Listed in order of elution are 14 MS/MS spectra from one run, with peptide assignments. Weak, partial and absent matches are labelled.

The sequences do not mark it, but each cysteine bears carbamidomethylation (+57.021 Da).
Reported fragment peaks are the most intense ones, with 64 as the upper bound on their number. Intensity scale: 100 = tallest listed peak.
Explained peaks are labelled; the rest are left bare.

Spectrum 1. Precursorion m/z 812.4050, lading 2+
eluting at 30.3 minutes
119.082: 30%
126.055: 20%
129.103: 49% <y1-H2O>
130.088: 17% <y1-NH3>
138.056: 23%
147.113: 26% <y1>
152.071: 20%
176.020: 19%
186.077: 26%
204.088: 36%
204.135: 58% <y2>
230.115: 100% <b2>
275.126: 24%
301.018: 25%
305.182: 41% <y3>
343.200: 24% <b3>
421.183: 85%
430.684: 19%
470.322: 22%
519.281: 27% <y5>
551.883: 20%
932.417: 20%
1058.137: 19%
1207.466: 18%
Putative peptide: TQIM[Oxidation]EEKEVDVTGK at M+1
Estimated confidence: strong
Alternatives: none close
Mods: oxidation on M4
Chemical formula: C67H115N17O27S

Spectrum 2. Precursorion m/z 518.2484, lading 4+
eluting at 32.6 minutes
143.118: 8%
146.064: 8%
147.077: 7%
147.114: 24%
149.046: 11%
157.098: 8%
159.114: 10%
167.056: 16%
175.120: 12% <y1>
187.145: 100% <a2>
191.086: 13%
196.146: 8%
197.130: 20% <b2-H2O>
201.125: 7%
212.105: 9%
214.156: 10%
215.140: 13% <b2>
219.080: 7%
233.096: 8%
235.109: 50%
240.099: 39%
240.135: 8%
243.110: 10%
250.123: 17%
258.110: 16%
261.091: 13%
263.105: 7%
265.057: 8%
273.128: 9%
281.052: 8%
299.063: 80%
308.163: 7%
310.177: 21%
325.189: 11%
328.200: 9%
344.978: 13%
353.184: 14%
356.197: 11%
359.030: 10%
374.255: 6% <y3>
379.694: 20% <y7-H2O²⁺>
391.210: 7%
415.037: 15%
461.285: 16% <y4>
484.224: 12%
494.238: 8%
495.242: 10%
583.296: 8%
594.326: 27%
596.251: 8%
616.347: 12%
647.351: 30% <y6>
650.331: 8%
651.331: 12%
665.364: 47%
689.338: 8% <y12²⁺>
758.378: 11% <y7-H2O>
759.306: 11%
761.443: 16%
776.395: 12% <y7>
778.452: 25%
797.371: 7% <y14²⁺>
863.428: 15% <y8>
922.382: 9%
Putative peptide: TIDFSEKEEQSEGESGK[Methyl]R
Estimated confidence: strong
Alternatives: none close
Mods: methylation on K17
Chemical formula: C85H136N24O36

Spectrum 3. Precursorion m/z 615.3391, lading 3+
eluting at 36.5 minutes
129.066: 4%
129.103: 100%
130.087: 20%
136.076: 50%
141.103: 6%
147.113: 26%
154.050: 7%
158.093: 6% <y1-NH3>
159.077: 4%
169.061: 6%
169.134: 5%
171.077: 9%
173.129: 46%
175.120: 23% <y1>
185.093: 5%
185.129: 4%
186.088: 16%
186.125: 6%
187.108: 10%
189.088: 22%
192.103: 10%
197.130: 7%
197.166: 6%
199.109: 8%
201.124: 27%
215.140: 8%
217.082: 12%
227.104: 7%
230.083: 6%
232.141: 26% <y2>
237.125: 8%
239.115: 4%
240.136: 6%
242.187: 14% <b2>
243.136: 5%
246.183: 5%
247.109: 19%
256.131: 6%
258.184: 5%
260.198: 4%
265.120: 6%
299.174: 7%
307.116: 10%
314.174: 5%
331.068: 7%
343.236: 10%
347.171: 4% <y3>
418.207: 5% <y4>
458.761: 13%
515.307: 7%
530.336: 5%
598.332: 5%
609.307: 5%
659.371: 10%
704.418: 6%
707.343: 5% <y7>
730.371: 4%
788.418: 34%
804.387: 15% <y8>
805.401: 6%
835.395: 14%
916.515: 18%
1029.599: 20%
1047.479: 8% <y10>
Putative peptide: KLAIELKDQPSTTADGR at M+1
Estimated confidence: strong
Alternatives: none close
Mods: none
Chemical formula: C78H135N23O28

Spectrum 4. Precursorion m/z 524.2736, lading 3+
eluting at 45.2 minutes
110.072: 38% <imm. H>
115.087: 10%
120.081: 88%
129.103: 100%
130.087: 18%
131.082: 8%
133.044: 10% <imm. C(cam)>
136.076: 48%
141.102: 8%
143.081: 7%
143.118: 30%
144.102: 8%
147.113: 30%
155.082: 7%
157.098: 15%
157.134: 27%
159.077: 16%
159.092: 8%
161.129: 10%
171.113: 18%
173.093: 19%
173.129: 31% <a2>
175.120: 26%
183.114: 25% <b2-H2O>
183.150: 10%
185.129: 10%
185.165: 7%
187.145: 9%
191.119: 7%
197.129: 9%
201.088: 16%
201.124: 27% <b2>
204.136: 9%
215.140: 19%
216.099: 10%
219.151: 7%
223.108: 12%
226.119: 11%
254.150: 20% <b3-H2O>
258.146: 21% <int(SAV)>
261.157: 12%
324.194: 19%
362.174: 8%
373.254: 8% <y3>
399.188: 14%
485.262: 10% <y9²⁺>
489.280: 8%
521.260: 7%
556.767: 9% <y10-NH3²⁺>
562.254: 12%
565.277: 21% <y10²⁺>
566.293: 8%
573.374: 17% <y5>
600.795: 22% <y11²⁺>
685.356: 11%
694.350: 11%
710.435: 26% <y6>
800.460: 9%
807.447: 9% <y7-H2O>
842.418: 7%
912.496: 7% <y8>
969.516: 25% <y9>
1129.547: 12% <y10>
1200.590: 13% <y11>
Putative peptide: ISAVACGSDHSLAIR[Methyl]
Estimated confidence: very weak
Alternatives: none close

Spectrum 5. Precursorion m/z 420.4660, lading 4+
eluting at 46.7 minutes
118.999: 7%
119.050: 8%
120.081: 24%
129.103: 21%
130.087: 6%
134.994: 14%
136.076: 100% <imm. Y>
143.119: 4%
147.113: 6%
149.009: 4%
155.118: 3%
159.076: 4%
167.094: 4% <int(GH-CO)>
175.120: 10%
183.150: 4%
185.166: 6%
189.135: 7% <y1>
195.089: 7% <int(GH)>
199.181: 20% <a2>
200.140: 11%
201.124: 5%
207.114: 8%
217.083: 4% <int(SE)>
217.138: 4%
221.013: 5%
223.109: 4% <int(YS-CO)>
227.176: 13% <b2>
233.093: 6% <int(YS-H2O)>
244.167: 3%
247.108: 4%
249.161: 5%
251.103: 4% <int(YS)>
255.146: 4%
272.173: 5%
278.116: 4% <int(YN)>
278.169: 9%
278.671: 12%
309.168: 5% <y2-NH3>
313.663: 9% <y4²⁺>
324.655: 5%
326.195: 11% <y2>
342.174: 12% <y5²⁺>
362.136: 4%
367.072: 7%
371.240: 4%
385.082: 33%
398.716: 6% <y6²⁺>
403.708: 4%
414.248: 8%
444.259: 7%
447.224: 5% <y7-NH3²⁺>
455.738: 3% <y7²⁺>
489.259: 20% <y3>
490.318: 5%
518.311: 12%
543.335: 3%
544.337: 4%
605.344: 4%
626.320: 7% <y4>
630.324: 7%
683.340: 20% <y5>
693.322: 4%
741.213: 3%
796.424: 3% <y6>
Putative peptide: LLYSEYNIGHYHR[Methyl]
Estimated confidence: strong
Alternatives: none close
Mods: methylation on R13
Chemical formula: C78H111N21O21

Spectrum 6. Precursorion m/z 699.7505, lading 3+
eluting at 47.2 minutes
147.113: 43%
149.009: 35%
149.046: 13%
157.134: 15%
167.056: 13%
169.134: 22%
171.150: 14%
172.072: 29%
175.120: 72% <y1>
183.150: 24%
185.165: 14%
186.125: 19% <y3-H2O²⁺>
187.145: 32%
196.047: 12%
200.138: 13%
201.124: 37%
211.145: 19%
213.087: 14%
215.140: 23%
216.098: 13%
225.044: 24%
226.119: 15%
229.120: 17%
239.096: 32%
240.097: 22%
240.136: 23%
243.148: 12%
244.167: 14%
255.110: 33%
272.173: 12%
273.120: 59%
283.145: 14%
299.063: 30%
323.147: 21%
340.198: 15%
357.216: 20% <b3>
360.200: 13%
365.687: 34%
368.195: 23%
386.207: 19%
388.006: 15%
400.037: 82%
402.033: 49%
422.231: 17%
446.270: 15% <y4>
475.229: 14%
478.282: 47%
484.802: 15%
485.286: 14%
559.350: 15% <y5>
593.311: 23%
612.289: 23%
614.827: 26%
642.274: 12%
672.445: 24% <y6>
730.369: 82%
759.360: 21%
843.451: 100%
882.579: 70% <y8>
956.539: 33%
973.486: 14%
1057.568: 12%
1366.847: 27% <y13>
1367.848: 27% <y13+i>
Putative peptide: IKDMGGKPSTAKPLLLGITR at M+1
Estimated confidence: strong
Alternatives: none close
Mods: none
Chemical formula: C93H166N26O26S

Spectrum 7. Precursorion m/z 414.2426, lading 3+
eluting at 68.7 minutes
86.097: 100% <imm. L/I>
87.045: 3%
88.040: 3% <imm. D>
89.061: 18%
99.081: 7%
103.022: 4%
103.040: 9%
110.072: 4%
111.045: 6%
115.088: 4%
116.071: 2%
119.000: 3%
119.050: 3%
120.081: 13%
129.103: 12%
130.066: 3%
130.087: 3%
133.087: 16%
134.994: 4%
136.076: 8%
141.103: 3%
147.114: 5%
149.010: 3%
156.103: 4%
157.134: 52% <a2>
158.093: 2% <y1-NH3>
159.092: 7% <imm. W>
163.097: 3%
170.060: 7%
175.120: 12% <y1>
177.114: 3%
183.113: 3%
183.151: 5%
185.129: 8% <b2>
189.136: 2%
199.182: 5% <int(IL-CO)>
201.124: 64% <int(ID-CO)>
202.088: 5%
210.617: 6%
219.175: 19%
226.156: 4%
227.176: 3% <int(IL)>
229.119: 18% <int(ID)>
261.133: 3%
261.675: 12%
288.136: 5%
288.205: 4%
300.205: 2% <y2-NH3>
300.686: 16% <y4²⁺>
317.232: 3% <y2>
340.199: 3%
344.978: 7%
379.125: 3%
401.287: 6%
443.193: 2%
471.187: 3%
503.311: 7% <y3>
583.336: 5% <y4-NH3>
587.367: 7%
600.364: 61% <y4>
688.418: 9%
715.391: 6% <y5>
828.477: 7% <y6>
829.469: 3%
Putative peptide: AIDILDPWK[Methyl]R
Estimated confidence: strong
Alternatives: none close
Mods: methylation on K9
Chemical formula: C58H93N15O15

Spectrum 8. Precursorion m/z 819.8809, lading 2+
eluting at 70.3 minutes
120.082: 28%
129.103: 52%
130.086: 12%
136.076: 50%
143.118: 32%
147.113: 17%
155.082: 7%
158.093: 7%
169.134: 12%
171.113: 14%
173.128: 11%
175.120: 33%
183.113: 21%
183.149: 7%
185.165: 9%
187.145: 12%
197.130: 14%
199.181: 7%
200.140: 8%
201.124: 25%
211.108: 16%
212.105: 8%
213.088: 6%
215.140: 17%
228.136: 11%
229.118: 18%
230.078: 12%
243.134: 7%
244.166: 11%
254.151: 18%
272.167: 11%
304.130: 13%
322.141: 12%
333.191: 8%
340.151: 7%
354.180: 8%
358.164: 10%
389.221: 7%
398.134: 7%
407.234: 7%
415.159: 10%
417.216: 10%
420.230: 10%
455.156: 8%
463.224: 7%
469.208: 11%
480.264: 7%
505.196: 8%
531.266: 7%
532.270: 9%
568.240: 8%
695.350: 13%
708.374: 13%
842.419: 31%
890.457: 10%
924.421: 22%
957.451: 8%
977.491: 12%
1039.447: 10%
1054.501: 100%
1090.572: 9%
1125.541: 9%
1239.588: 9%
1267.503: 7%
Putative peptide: unidentified

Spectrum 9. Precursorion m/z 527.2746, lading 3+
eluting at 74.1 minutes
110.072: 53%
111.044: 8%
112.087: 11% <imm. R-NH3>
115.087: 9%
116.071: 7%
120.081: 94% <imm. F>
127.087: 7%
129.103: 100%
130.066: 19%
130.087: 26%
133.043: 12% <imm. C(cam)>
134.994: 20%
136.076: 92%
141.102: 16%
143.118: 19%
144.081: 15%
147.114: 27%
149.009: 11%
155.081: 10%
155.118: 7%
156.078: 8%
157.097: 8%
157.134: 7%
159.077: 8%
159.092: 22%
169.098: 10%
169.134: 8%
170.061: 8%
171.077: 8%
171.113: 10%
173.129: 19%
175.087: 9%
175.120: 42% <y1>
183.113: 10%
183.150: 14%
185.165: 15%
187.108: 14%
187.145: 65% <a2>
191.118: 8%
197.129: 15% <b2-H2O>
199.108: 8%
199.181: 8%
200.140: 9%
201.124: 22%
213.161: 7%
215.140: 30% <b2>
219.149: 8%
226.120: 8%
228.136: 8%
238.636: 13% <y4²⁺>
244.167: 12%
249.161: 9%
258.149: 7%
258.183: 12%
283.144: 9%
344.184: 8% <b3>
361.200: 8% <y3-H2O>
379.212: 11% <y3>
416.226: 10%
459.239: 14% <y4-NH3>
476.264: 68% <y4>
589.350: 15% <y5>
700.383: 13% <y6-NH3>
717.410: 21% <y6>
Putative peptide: TLEACSTVQLPGFR at M+1
Estimated confidence: very strong
Alternatives: none close
Mods: only the fixed ones
Chemical formula: C68H111N19O22S

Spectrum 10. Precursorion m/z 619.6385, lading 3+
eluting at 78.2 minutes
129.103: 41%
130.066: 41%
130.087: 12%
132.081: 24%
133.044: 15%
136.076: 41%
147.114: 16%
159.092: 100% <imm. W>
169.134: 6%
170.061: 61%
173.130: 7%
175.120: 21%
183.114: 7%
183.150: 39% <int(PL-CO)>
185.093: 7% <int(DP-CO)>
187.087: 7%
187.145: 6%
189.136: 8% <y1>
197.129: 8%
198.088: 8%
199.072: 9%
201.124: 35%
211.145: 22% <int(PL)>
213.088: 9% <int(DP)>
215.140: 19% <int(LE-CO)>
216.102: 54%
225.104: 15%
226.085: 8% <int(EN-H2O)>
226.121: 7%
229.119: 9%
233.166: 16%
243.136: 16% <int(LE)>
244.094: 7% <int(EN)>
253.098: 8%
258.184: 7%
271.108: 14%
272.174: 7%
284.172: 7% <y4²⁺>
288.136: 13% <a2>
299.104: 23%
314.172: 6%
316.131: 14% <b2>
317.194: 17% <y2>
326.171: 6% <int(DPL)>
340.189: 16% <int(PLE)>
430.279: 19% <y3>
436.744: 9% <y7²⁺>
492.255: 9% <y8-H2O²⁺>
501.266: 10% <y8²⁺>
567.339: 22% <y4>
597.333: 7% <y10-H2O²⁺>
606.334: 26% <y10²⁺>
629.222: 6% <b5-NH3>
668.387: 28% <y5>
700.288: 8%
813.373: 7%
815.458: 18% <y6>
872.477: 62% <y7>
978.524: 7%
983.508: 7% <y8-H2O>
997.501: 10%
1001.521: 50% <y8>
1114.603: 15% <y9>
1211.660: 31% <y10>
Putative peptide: WENTDPLEGFTHIQR[Methyl]
Estimated confidence: strong
Alternatives: none close
Mods: methylation on R15
Chemical formula: C83H121N23O26

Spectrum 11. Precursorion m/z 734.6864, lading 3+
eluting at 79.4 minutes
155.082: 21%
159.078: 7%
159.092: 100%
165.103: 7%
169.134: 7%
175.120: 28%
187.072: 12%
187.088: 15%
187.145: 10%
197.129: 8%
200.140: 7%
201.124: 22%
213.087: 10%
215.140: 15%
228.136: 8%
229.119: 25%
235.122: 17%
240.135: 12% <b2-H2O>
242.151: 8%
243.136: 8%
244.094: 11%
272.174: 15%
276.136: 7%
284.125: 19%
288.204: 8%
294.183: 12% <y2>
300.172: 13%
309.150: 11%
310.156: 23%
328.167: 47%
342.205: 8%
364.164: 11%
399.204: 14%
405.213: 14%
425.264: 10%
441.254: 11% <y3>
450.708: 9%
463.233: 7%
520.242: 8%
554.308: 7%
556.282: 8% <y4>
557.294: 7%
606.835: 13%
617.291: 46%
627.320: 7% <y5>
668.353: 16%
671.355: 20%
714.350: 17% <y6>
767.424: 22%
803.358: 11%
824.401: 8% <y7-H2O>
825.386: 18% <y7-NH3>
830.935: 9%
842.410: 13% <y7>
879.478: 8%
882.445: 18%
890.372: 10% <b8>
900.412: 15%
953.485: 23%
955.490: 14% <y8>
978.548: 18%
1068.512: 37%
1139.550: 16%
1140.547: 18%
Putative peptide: EKETTADDINEIQSADFFK at M+1
Estimated confidence: strong
Alternatives: none close
Mods: none
Chemical formula: C95H145N23O37

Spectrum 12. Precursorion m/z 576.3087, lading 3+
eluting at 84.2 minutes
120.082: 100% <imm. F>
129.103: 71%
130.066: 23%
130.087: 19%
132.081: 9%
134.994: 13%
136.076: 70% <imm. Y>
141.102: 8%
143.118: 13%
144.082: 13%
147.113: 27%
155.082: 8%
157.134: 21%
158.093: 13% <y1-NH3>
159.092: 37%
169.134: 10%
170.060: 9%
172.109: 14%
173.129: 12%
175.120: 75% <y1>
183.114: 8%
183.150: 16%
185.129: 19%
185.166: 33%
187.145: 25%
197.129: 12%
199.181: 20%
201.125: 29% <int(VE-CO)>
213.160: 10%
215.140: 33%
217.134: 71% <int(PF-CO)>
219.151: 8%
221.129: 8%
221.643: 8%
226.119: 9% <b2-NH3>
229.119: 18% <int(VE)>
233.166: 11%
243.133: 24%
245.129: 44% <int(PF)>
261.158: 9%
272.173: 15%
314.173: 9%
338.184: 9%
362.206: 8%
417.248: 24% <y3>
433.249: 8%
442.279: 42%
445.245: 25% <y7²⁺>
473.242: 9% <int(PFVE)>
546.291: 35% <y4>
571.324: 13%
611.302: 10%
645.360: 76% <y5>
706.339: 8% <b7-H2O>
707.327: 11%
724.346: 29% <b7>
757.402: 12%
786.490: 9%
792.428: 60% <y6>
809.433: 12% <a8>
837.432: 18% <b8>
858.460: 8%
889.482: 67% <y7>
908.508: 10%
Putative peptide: KNYGFGGIPFVEIER at M+1
Estimated confidence: very strong
Alternatives: none close
Mods: none
Chemical formula: C81H120N20O22

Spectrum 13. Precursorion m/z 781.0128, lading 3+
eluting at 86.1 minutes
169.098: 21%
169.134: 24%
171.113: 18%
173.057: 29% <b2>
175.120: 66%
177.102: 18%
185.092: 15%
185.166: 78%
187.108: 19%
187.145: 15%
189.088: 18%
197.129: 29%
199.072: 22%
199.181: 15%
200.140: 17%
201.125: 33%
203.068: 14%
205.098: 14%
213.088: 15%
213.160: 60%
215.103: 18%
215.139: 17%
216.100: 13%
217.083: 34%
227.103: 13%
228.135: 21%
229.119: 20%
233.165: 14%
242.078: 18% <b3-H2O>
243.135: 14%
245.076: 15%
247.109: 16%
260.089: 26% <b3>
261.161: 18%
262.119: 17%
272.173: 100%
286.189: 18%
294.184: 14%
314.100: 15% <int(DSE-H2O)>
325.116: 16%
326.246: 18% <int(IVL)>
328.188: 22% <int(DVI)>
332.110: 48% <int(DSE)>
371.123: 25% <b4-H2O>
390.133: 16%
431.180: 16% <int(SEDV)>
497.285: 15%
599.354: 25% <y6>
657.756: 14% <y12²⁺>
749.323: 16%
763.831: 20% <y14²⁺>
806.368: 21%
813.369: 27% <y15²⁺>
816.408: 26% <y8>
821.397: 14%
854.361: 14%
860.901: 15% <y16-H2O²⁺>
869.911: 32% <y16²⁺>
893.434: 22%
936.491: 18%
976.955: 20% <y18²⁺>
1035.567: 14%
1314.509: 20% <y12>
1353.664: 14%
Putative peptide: GDSEDVIVLVTDEDGCPAQGVK + a calcium ion in place of two protons (+37.947 Da) (site open)
Estimated confidence: weak
Alternatives: none close

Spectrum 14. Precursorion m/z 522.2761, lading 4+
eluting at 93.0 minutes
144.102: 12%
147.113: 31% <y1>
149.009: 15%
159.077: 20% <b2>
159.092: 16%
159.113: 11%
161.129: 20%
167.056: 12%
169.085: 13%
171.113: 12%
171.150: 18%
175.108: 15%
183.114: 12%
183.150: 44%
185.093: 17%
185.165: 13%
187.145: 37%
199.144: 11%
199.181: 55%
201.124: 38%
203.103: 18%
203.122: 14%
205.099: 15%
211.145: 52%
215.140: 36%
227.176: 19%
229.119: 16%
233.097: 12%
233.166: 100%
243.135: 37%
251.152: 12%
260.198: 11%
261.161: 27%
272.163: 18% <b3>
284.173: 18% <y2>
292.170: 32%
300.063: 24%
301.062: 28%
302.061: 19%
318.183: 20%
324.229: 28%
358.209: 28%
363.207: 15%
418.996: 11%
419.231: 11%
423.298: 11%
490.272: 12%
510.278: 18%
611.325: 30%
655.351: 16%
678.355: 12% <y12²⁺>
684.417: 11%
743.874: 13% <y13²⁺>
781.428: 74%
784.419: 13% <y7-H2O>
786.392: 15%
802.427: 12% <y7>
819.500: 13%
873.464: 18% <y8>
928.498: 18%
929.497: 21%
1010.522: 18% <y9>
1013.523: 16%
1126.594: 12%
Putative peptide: SALEVVMTMLHAGGKFEHK at M+1
Estimated confidence: strong
Alternatives: none close
Mods: none
Chemical formula: C92H149N25O26S2

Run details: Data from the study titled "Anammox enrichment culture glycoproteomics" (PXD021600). The study's record names Candidatus Kuenenia stuttgartensis and Candidatus Brocadia sapporoensis. Conditions of this sample: material: enrichment culture biomass. The digesting enzyme was trypsin. Recorded with HCD fragmentation (instrument: Q Exactive).